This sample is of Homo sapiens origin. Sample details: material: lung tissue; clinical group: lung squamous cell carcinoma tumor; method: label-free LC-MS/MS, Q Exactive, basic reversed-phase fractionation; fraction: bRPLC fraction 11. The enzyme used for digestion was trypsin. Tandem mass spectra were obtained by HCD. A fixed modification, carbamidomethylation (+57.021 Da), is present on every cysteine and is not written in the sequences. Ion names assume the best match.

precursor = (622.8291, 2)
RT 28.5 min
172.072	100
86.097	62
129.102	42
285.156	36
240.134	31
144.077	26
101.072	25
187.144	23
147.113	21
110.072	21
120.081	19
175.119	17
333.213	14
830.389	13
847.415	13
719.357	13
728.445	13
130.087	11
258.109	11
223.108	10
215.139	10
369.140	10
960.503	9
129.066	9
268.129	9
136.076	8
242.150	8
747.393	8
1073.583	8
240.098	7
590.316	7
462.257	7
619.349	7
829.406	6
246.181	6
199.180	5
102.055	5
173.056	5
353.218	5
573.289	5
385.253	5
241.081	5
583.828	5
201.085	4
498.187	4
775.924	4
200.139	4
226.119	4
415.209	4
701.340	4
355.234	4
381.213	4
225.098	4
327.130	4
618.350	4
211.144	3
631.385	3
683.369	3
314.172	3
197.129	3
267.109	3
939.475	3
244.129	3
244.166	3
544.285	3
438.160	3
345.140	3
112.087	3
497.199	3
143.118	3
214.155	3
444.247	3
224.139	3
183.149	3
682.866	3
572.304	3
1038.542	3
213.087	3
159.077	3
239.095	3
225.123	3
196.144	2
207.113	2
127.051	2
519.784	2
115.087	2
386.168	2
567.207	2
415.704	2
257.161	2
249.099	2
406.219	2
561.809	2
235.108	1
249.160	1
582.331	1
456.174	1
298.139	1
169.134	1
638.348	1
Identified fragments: 147.113 (y1 +K), 246.181 (y2 +V), 333.213 (y3 +S), 462.257 (y4 +E), 590.316 (y5 +Q), 719.357 (y6 +E), 847.415 (y7 +Q), 960.503 (y8 +L), 1073.583 (y9 +L), 172.072 (b1 +[Carbamyl]-Q), 285.156 (b2 +L), 129.102 (y1-H2O), 130.087 (y1-NH3), 444.247 (y4-H2O), 572.304 (y5-H2O), 573.289 (y5-NH3), 701.340 (y6-H2O), 829.406 (y7-H2O), 830.389 (y7-NH3), 415.209 (y7-H2O++), 268.129 (b2-NH3), 381.213 (b3-NH3), 144.077 (a1), 257.161 (a2), 214.155 (LQ-CO internal), 240.098 (QE-H2O internal), 242.150 (LQ internal), 258.109 (QE internal), 327.130 (QES-H2O internal), 345.140 (QES internal), 355.234 (LLQ internal), 386.168 (QEQ internal), 86.097 (L/I immonium), 101.072 (Q immonium), 102.055 (E immonium)
Shortlist:
* [Carbamyl]-QLLQEQESVK, probability 0.99
Chemical formula: C52H89N15O20
Theoretical neutral mass: 1243.6408 Da
Mass error: +2.3 ppm
Intensity explained: 60%
Source protein: Desmoplakin (DSP, P15924)
Protein positions: 1667-1676
Protein's organism: Homo sapiens
Residues the ladder does not order: none